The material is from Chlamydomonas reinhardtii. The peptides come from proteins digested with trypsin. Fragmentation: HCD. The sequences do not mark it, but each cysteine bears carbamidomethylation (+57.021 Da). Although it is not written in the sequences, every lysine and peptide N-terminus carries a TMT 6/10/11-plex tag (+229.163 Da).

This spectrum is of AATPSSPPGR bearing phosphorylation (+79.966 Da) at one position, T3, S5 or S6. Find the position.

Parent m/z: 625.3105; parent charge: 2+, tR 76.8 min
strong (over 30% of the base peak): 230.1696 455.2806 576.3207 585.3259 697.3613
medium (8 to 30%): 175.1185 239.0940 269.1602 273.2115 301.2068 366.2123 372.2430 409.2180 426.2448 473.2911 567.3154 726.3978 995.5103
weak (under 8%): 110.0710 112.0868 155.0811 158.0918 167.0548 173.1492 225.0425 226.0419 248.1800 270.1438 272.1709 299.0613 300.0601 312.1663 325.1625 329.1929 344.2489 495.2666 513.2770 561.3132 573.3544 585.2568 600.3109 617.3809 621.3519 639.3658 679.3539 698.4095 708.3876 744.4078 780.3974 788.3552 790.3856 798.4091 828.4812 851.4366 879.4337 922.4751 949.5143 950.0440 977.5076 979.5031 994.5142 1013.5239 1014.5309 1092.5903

The answer is T3, corresponding to AAT[Phospho]PSSPPGR. Placement on T3 fits y6 at 600.3109 and y7 at 697.3613; placement on S5 does not. The fragment evidence, y5 at 513.2770, y6 at 600.3109 and y7 at 697.3613, agrees with T3 but not with S6.

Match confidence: 0.99
Labelled peaks: y1 at 175.1185, y3 at 329.1929, y4 at 426.2448, y5 at 513.2770, y6 at 600.3109, y7 at 697.3613, b1 at 301.2068, b2 at 372.2430, y1-NH3 at 158.0918, y3-NH3 at 312.1663, y4-NH3 at 409.2180, y5-H2O at 495.2666, y7-H2O at 679.3539, y8-H3PO4 at 780.3974, y9-H3PO4 at 851.4366, b3-H3PO4 at 455.2806, b5-H3PO4 at 639.3658, b6-H3PO4 at 726.3978, a1 at 273.2115, a2 at 344.2489, p-H3PO4^2 at 576.3207, int(PG) at 155.0811, immonium R-NH3 at 112.0868, cleaved tag at 230.1696